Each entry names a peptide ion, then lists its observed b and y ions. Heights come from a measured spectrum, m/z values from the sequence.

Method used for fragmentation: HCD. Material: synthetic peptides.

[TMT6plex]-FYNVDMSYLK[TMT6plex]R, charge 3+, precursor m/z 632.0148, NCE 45
(175.119) 100 y1
(266.692) 3 y2^2+
(377.239) 50 b1
(404.766) 3 y4^2+
(448.282) 4 y5^2+
(513.802) 26 y6^2+
(532.377) 4 y2
(540.302) 34 b2
(654.345) 52 b3
(753.413) 8 b4
(868.440) 34 b5
(895.556) 5 y5
(999.481) 3 b6
(1026.597) 7 y6
(1086.513) 3 b7
(1141.624) 5 y7
(1240.692) 2 y8

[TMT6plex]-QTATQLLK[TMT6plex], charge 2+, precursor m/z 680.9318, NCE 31
(358.229) 92 b1
(376.276) 100 y1
(459.276) 40 b2
(489.360) 54 y2
(502.321) 7 y7^2+
(530.314) 39 b3
(602.444) 41 y3
(631.361) 31 b4
(730.502) 34 y4
(759.420) 47 b5
(831.550) 48 y5
(872.504) 56 b6
(902.587) 39 y6
(985.588) 54 b7
(1003.635) 85 y7

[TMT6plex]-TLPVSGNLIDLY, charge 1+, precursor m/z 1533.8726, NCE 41
(295.165) 1 y2
(331.218) 100 b1
(444.302) 68 b2
(523.276) 2 y4
(541.355) 7 b3
(636.360) 2 y5
(640.423) 13 b4
(727.455) 7 b5
(784.477) 7 b6
(898.520) 17 b7
(1011.604) 3 b8
(1239.715) 2 b10

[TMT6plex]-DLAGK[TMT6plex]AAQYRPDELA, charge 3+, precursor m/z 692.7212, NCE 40
(203.139) 8 y2
(345.197) 100 b1
(458.281) 38 b2
(472.302) 34 b5^2+
(507.821) 36 b6^2+
(529.318) 30 b3
(543.340) 55 b7^2+
(544.261) 14 y5
(586.340) 11 b4
(607.369) 63 b8^2+
(688.901) 27 b9^2+
(700.362) 7 y6
(774.423) 18 y12^2+
(809.941) 16 y13^2+
(863.426) 11 y7
(866.483) 36 y14^2+
(937.512) 4 b13^2+
(991.484) 8 y8
(1062.521) 14 y9
(1133.559) 14 y10

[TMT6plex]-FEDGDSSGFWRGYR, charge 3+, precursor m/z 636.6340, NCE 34
(175.119) 17 y1
(276.156) 2 y4^2+
(338.182) 1 y2
(369.196) 2 y5^2+
(377.239) 6 b1
(395.204) 11 y3
(442.730) 1 y6^2+
(471.241) 3 y7^2+
(506.281) 8 b2
(514.757) 3 y8^2+
(558.273) 100 y9^2+
(621.308) 25 b3
(644.297) 45 y11^2+
(678.330) 7 b4
(701.810) 6 y12^2+
(757.349) 3 b11^2+
(766.332) 5 y13^2+
(785.860) 2 b12^2+
(793.357) 36 b5
(867.391) 11 b13^2+
(880.389) 4 b6
(967.421) 2 b7
(1024.442) 5 b8
(1171.510) 2 b9

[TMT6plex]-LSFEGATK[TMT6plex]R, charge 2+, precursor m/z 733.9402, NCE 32
(175.119) 58 y1
(343.254) 46 b1
(381.245) 12 y5^2+
(430.286) 22 b2
(532.377) 6 y2
(577.355) 14 b3
(646.884) 25 b8^2+
(706.397) 37 b4
(761.483) 52 y5
(890.526) 15 y6
(1037.594) 32 y7
(1124.626) 100 y8

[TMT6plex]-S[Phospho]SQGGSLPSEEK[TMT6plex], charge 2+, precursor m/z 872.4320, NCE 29
(376.276) 30 y1
(397.169) 24 b1
(484.201) 4 b2
(505.318) 20 y2
(612.259) 11 b3
(634.361) 4 y3
(669.281) 8 b4
(721.393) 6 y4
(726.302) 5 b5
(813.334) 4 b6
(818.446) 100 y5
(926.418) 11 b7
(931.530) 14 y6
(1018.562) 6 y7
(1075.583) 9 y8
(1132.605) 17 y9
(1239.546) 3 b10
(1260.663) 5 y10
(1347.695) 14 y11
(1368.588) 4 b11

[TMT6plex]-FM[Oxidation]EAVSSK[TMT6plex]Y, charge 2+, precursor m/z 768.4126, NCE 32
(377.239) 68 b1
(524.274) 14 b2
(539.339) 26 y2
(626.371) 36 y3
(653.317) 21 b3
(677.876) 27 b8^2+
(713.403) 100 y4
(724.354) 26 b4
(812.472) 48 y5
(823.422) 28 b5
(883.509) 66 y6
(910.454) 10 b6
(997.486) 6 b7
(1012.551) 40 y7
(1159.587) 14 y8

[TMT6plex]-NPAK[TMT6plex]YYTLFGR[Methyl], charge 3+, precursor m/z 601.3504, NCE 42
(189.135) 57 y1
(246.156) 9 y2
(344.213) 100 b1
(393.224) 12 y3
(435.284) 25 b4^2+
(441.266) 6 b2
(506.309) 11 y4
(512.303) 11 b3
(516.816) 18 b5^2+
(598.347) 17 b6^2+
(607.356) 13 y5
(645.874) 6 y8^2+
(648.871) 24 b7^2+
(681.393) 5 y9^2+
(705.413) 6 b8^2+
(729.919) 41 y10^2+
(770.420) 11 y6
(778.948) 3 b9^2+
(807.458) 2 b10^2+
(933.483) 13 y7
(1290.741) 2 y8
(1458.831) 1 y10

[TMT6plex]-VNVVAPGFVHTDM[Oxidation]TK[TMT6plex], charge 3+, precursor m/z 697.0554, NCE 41
(329.239) 19 b1
(376.276) 37 y1
(443.282) 42 b2
(477.323) 18 y2
(489.250) 5 y6^2+
(542.350) 74 b3
(624.359) 5 y3
(625.366) 3 b10^2+
(641.418) 85 b4
(675.890) 1 b11^2+
(712.456) 100 b5
(733.404) 3 b12^2+
(739.386) 6 y4
(809.508) 2 b6
(840.433) 7 y5
(866.530) 32 b7
(977.492) 3 y6
(1013.598) 25 b8
(1112.667) 12 b9

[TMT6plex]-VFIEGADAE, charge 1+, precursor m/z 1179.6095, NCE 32
(148.060) 1 y1
(329.239) 61 b1
(476.307) 91 b2
(589.391) 64 b3
(591.226) 3 y6
(704.310) 2 y7
(718.434) 75 b4
(775.455) 41 b5
(846.492) 26 b6
(851.378) 2 y8
(961.519) 100 b7
(1032.556) 21 b8

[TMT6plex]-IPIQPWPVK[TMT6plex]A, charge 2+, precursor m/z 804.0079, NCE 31
(343.254) 100 b1
(440.307) 2 b2
(447.313) 9 y2
(463.787) 2 y6^2+
(527.816) 3 y7^2+
(546.381) 1 y3
(553.391) 8 b3
(632.884) 16 y9^2+
(643.434) 39 y4
(681.450) 25 b4
(759.484) 10 b9^2+
(778.502) 1 b5
(829.513) 4 y5
(926.566) 51 y6
(964.582) 6 b6
(1054.625) 5 y7
(1160.703) 2 b8
(1167.709) 2 y8
(1264.761) 56 y9

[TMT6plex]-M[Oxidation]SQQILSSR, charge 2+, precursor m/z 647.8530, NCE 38
(175.119) 100 y1
(262.151) 17 y2
(349.183) 33 y3
(377.206) 33 b1
(462.267) 33 y4
(575.351) 17 y5
(703.410) 17 y6
(720.355) 33 b4
(831.468) 67 y7
(833.439) 17 b5
(918.500) 67 y8

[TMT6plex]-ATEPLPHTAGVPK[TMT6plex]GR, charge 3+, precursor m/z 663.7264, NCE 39
(175.119) 31 y1
(232.140) 3 y2
(301.207) 24 b1
(343.729) 10 y4^2+
(402.255) 14 b2
(421.774) 3 y6^2+
(457.293) 4 y7^2+
(488.277) 14 b7^2+
(507.816) 7 y8^2+
(531.298) 93 b3
(538.801) 11 b8^2+
(574.319) 4 b9^2+
(576.346) 10 y9^2+
(602.830) 13 b10^2+
(624.872) 63 y10^2+
(628.350) 29 b4
(681.414) 3 y11^2+
(686.451) 30 y4
(729.941) 17 y12^2+
(741.434) 100 b5
(785.519) 4 y5
(842.541) 21 y6
(844.986) 4 y14^2+
(908.030) 6 b14^2+
(913.578) 27 y7
(1014.626) 31 y8
(1151.685) 10 y9
(1248.737) 13 y10